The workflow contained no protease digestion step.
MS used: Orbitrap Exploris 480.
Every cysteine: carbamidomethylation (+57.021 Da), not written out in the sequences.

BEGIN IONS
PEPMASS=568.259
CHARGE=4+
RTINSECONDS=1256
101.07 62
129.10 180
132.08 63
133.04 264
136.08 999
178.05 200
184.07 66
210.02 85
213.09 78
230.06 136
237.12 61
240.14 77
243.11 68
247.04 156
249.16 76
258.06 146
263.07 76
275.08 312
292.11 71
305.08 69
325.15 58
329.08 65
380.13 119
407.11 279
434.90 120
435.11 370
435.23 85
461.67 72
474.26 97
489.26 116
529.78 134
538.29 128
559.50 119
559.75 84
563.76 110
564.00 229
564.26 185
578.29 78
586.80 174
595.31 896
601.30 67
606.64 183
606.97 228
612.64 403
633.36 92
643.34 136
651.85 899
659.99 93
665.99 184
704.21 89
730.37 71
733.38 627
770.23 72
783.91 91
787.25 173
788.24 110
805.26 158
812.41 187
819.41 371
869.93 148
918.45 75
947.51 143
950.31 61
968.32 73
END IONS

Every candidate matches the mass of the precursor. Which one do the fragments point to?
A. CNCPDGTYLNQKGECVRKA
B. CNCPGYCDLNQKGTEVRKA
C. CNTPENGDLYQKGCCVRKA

A, peptide CNCPDGTYLNQKGECVRKA. b and y ions that find a matching peak: 21 for A, 6 for B and 3 for C.

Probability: 99%
Ions assigned:
136.08	imm(Y)
651.85	y11++
595.31	y10++
733.38	y12++
612.64	y16+++
819.41	y7
435.11	b3
275.08	b2
407.11	a3
133.04	a1
564.00	precursor-NH3++++
812.41	y14++
564.26	precursor-NH3++++ 13C
665.99	y17+++
586.80	y10-NH3++
787.25	b7-H2O
805.26	b7
869.93	y15++
258.06	b2-NH3
947.51	y8
643.34	y11-NH3++
529.78	y9-NH3++
538.29	y9++
434.90	y11+++
489.26	y12+++
563.76	precursor-H2O++++
788.24	b7-NH3
474.26	y8++
633.36	y5
783.91	y13++
704.21	b6
213.09	internal PD
918.45	y16++
968.32	b8
243.11	internal NQ
101.07	imm(Q)
950.31	b8-H2O